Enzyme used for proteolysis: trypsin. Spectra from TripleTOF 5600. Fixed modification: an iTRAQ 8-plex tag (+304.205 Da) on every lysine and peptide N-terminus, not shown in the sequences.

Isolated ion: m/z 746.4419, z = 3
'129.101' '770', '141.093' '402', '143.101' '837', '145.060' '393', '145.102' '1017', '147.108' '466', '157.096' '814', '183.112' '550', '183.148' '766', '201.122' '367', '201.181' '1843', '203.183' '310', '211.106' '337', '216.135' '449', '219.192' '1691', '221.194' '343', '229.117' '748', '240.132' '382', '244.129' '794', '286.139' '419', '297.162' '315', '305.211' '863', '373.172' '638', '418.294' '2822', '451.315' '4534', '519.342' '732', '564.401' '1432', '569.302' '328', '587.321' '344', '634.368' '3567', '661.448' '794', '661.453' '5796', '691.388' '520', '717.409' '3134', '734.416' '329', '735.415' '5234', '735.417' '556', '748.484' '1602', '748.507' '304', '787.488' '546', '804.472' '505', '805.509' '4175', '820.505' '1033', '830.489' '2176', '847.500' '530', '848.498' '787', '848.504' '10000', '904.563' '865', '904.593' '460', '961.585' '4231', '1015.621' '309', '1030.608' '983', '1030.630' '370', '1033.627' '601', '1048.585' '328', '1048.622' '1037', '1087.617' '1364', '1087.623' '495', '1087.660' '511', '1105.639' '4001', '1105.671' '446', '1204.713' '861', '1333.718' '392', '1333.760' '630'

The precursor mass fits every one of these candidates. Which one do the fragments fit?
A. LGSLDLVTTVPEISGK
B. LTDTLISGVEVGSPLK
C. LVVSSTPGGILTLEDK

Choice B (LTDTLISGVEVGSPLK).

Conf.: almost certain, 99%
Peak identities: 129.101: internal GV-CO, 145.060: internal SG, 157.096: internal GV, 183.112: internal IS-H2O, 201.122: internal IS, 211.106: internal VE-H2O, 229.117: internal VE, 244.129: internal SGV, 286.139: internal GVE, 305.211: tag ion, 373.172: internal SGVE, 418.294: b1, 451.315: y1, 519.342: b2, 564.401: y2, 634.368: b3, 661.453: y3, 717.409: b4-H2O, 735.417: b4, 748.484: y4, 787.488: y5-H2O, 805.509: y5, 820.505: a5, 830.489: b5-H2O, 848.504: b5, 904.563: y6, 961.585: b6, 1015.621: y7-H2O, 1030.608: b7-H2O, 1033.627: y7, 1048.622: b7, 1087.623: b8-H2O, 1105.639: b8, 1204.713: b9, 1333.760: b10